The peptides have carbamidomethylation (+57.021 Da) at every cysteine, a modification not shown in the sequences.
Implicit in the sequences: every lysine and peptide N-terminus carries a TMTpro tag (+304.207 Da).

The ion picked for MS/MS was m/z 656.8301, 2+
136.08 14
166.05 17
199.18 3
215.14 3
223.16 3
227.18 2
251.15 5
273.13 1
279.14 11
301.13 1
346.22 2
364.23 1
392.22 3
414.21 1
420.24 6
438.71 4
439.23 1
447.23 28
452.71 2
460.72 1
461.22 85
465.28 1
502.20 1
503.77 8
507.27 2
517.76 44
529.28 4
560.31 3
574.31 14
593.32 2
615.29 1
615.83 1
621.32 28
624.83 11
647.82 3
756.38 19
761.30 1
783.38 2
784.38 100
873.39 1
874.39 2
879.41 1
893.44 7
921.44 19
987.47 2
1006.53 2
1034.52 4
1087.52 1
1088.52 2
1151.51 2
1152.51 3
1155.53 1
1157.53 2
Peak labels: 136.08 [immonium Y]; 166.05 [y1]; 199.18 [internal LL-CO]; 215.14 [y2-CH4SO]; 223.16 [internal HL-CO]; 227.18 [internal LL]; 251.15 [internal HL]; 273.13 [internal YH-CO]; 279.14 [y2]; 301.13 [internal YH]; 364.23 [internal HLL]; 392.22 [y3]; 414.21 [internal YHL]; 420.24 [b1]; 452.71 [b5-NH3²⁺]; 461.22 [b5²⁺]; 465.28 [y4-CH4SO]; 502.20 [internal SNYH]; 507.27 [b2]; 517.76 [b6²⁺]; 529.28 [y4]; 574.31 [b7²⁺]; 593.32 [a3]; 621.32 [b3]; 624.83 [parent-CH4SO²⁺]; 647.82 [parent-H2O²⁺]; 756.38 [a4]; 784.38 [b4]; 893.44 [a5]; 921.44 [b5]; 1006.53 [a6]; 1034.52 [b6]
Suggested sequence: DSNYHLLM(ox) - confident, 99%
Molecular formula: C51[13C]7H90N12[15N]2O18S | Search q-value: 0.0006

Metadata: The material is from Mus musculus. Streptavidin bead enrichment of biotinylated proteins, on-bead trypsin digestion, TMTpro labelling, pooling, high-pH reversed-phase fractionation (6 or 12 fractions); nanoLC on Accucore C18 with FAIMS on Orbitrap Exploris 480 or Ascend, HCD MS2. The sample: extract: streptavidin-enriched biotinylated proteins; fraction: fraction 3. Digest: trypsin. Precursors were fragmented using HCD.